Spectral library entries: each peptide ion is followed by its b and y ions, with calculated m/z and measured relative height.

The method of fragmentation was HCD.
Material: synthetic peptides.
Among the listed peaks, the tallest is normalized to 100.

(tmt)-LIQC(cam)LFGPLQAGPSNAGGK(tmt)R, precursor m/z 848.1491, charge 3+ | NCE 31
343.254	67 b1
456.338	67 b2
536.807	33 y9^2
741.423	33 y13^2
744.428	33 b4
769.934	67 y14^2
843.468	67 y15^2
857.512	67 b5
980.025	33 y17^2
1004.580	67 b6
1015.585	33 y8
1044.055	33 y18^2
1061.602	100 b7
1072.606	67 y9
1100.597	67 y19^2
1143.643	33 y10
1271.738	33 b9

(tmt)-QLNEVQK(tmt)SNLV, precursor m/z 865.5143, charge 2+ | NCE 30
231.170	3 y2
358.229	60 b1
471.313	29 b2
585.356	15 b3
649.895	45 b7^2
693.411	30 b8^2
714.398	27 b4
750.433	91 b9^2
789.503	19 y5
806.975	100 b10^2
813.467	22 b5
917.562	20 y6
941.525	14 b6
1016.630	13 y7
1145.673	7 y8
1259.716	15 y9
1372.800	17 y10

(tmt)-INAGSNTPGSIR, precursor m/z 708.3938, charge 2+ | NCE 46
175.119	100 y1
288.203	9 y2
343.254	44 b1
375.235	6 y3
432.257	4 y4
457.297	50 b2
528.334	20 b3
529.309	46 y5
585.356	29 b4
630.357	8 y6
672.388	27 b5
744.400	5 y7
786.431	34 b6
831.432	4 y8
887.478	9 b7
888.453	9 y9
959.490	8 y10
1041.553	1 b9
1073.533	11 y11
1128.585	1 b10

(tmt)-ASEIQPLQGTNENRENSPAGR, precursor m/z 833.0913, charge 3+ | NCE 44
175.119	22 y1
232.140	5 y2
301.207	20 b1
303.178	3 y3
388.239	21 b2
400.230	16 y4
487.262	10 y5
500.750	2 y9^2
517.282	100 b3
601.305	10 y6
630.366	37 b4
730.348	3 y7
758.425	27 b5
870.425	3 y16^2
968.561	1 b7

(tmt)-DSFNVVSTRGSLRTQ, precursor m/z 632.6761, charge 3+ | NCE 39
147.076	29 y1
248.124	15 y2
345.197	83 b1
404.225	8 y3
432.229	31 b2
459.759	6 y8^2
552.810	7 y10^2
579.298	37 b3
602.344	7 y11^2
604.341	13 y5
618.333	21 b9^2
661.363	30 y6
690.359	7 b11^2
693.341	100 b4
732.900	14 y13^2
746.901	7 b12^2
776.416	40 y14^2
792.409	39 b5
891.477	10 b6